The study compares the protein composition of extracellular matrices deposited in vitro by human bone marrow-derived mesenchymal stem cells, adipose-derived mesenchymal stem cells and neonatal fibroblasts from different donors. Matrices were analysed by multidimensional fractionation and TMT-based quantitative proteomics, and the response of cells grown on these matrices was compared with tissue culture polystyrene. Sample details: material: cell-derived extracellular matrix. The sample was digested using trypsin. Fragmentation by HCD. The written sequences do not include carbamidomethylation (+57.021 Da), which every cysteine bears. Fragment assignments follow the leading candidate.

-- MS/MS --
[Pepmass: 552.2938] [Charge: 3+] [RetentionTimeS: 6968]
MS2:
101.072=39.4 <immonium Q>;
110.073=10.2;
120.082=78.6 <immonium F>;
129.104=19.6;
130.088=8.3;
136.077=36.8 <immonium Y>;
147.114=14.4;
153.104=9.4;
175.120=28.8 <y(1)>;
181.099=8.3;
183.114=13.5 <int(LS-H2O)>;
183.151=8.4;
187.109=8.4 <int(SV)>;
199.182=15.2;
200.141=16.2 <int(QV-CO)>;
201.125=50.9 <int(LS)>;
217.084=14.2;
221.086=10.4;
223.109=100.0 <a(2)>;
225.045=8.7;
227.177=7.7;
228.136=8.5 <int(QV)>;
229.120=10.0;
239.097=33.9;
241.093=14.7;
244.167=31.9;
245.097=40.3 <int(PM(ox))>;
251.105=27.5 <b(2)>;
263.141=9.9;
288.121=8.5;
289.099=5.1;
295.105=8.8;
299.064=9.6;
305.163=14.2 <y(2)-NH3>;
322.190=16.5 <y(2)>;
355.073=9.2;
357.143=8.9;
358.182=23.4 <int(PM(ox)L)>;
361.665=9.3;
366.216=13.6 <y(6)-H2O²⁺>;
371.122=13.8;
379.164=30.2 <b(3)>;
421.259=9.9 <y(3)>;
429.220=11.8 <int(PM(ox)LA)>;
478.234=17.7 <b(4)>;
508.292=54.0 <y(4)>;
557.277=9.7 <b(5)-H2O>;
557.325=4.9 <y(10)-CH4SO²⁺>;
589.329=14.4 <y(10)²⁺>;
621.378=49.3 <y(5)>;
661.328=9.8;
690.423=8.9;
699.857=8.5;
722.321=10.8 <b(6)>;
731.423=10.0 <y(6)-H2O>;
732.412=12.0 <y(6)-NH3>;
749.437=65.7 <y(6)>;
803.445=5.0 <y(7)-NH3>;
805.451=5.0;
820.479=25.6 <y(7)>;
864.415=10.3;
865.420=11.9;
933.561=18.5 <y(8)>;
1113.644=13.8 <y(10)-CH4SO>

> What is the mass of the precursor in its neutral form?
The value is 1653.860 Da, the product of (m/z − 1.00728) and 3.

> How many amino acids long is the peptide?
The peptide has 14 residues.

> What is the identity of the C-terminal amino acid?
It is arginine (R).

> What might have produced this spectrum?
{"SYQVPM(ox)LAQLSVFR": "90%"}

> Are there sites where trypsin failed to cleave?
Zero missed sites.

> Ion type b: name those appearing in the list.
b2, b3, b4 and b6.

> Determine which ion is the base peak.
At m/z 223.109 the ion is a(2), which denotes the first 2 residues (SY), charge 1+, minus CO.

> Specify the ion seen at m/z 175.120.
Ion: y(1). m/z: 175.120. Corresponds to the last residue (R), charge 1+.